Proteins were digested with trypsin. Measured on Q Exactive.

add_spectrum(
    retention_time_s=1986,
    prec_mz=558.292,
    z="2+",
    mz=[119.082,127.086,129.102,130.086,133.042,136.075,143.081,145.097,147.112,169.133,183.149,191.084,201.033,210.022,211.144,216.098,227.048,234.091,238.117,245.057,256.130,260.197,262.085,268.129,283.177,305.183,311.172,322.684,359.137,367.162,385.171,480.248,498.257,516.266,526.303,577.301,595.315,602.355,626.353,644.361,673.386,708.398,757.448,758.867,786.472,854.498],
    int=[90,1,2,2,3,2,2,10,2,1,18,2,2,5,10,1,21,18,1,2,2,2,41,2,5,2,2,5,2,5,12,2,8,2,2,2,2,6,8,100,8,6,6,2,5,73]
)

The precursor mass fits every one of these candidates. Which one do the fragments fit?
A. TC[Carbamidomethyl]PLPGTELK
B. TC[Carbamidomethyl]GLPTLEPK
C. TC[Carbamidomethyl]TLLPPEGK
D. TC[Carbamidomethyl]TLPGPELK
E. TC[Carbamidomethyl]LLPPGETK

Choice A, TC[Carbamidomethyl]PLPGTELK.

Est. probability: 99%
Peak annotations: y1 at 147.112 | y2 at 260.197 | y6 at 644.361 | y6^2 at 322.684 | y7 at 757.448 | y8 at 854.498 | b2 at 262.085 | b3 at 359.137 | y1-H2O at 129.102 | y1-NH3 at 130.086 | y6-H2O at 626.353 | a2 at 234.091 | internal-PL-CO at 183.149 | internal-PL at 211.144 | internal-PGT-H2O at 238.117 | internal-PGT at 256.130 | internal-PGTE at 385.171 | internal-PGTEL at 498.257 | Imm-C(cam) at 133.042